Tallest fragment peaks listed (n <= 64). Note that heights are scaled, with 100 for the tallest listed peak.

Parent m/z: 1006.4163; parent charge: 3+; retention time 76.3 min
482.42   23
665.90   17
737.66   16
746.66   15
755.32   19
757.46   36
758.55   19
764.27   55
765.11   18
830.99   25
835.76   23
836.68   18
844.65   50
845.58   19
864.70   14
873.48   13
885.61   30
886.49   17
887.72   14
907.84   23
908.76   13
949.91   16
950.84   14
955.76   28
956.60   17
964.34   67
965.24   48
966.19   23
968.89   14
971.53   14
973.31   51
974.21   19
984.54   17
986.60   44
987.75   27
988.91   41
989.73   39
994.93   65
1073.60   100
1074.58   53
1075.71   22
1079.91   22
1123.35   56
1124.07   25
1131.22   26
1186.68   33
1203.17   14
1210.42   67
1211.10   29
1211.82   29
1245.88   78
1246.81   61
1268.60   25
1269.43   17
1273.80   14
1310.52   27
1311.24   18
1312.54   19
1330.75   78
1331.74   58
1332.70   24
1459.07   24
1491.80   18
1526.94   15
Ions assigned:
y4+	482.42
y12++	665.90
b13-H2O++	737.66
b13++	746.66
y6+	757.46
y6+ M+1	758.55
y14++	764.27
y22+++	830.99
b15++	844.65
y7+	885.61
y7+ M+1	886.49
y25+++	949.91
y26+++	968.89
b18++	973.31
y8+	986.60
y8+ M+1	987.75
y9+	1073.60
y9+ M+1	1074.58
y19++	1079.91
y20++	1123.35
b21++	1131.22
y10+	1186.68
y21++	1210.42
b22++	1211.10
y22++	1245.88
b23++	1268.60
y11+	1273.80
y23++	1310.52
y12+	1330.75
y12+ M+1	1331.74
b13+	1491.80
y14+	1526.94
Proposed peptide: LGNNEAC(+71.04)SSC(+57.02)HC(+57.02)SPVGSLSTQC(+57.02)DSYGR - probable
Molecular formula: C117H185N39O47S4 | Calculated monoisotopic mass: 3016.2168 Da | Mass error: +3.4 ppm | Intensity explained: 59% | Bonds covered: 17 of 26 | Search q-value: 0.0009 | From protein: Laminin subunit gamma-1 (LAMC1, P11047) | Order not shown by the fragments: S9-S13, P14-V15, S24-R27

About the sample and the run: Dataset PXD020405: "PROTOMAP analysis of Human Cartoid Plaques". The sample under study is from Homo sapiens. 100 µg protein extract separated on 10% SDS-PAGE; each lane cut into 22 bands, in-gel trypsin digestion; label-free LC-MS/MS on LTQ or LTQ Orbitrap Velos. Conditions of this sample: material: carotid atherosclerotic plaque tissue; clinical group: carotid atherosclerosis; method: SDS-PAGE in-gel tryptic digest, label-free LC-MS/MS; fraction: gel band 2. Digested with trypsin. Which fragmentation method? CID. Low-resolution MS/MS; allow 0.5 m/z on fragment masses.